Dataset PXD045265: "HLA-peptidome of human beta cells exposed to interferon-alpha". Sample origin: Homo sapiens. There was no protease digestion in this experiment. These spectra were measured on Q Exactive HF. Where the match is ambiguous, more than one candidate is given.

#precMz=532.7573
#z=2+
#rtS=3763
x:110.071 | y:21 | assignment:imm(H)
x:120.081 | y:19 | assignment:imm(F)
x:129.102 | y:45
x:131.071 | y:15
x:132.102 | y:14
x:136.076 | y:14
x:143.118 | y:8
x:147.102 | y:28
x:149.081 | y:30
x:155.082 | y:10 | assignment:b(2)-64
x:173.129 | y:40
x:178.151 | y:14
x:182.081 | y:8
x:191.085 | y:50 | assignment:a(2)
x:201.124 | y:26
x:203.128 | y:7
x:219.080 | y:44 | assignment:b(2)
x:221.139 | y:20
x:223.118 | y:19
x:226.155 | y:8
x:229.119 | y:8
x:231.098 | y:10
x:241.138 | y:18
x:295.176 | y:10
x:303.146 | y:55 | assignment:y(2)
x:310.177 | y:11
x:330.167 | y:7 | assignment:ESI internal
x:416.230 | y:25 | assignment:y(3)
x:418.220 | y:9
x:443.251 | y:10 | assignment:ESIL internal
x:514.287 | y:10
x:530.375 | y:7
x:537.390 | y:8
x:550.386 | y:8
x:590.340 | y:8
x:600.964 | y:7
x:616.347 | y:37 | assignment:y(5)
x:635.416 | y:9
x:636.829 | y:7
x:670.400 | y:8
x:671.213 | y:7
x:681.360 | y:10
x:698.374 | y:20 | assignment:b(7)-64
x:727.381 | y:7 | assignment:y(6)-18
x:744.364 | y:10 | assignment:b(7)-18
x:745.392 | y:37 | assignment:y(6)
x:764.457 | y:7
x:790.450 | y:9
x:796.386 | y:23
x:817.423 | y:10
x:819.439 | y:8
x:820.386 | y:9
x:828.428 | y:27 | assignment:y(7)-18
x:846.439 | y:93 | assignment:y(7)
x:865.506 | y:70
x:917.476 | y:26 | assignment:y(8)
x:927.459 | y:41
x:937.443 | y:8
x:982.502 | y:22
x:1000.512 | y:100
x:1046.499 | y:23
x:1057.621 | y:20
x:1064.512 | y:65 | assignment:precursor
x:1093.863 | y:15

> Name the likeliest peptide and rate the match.
M[Oxidation]ATESILHF - confident

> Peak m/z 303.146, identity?
The ion y(2) gives the peak at m/z 303.146; it corresponds to the last 2 residues (HF), charge 1+.

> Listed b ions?
b2.

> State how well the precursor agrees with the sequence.
Using the theoretical m/z of 532.7577, one obtains an error of -0.7 ppm.